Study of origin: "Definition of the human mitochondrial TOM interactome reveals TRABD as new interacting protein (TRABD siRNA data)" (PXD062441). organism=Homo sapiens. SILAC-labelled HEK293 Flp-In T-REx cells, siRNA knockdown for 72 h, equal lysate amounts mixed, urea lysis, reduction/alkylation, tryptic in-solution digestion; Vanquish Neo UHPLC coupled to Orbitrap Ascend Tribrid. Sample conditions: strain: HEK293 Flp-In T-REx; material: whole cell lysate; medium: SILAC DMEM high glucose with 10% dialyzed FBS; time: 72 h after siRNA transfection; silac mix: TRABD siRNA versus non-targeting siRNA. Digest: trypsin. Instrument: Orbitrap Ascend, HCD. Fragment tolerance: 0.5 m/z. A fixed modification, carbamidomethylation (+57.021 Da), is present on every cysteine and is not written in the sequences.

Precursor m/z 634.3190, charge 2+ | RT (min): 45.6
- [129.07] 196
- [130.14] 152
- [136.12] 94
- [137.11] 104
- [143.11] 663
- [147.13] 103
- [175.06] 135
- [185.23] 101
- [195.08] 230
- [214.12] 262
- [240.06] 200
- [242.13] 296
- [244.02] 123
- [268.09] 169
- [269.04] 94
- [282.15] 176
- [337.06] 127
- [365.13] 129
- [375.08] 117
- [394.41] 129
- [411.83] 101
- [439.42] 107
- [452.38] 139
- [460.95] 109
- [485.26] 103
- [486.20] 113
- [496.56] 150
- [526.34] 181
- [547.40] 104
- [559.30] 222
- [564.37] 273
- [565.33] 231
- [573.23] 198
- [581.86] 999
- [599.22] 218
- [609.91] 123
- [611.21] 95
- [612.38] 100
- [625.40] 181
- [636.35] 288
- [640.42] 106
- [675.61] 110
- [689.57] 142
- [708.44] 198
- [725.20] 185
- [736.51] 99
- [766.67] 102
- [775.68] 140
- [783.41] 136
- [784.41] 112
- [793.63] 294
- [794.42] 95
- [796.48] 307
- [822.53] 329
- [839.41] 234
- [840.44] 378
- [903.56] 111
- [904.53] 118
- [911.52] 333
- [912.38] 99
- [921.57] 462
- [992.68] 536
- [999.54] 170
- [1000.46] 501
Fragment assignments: y1 +R[+10.0083] 185.23 | y2 +P 282.15 | y4 +VA 452.38 | y5 +C 612.38 | y7 +AL 796.48 | y8 +D 911.52 | b2 +GA 129.07 | b3 +D 244.02 | y6-NH3 708.44 | precursor-H2O 2+ 625.40 | y8 isotope 912.38
Call: GADIDALCVAPR[+10.0083] (0.90)
Explained intensity: 15% | Bond coverage: 8 of 11 | Stretches of unproven order: G1-A2, A6-L7, V9-A10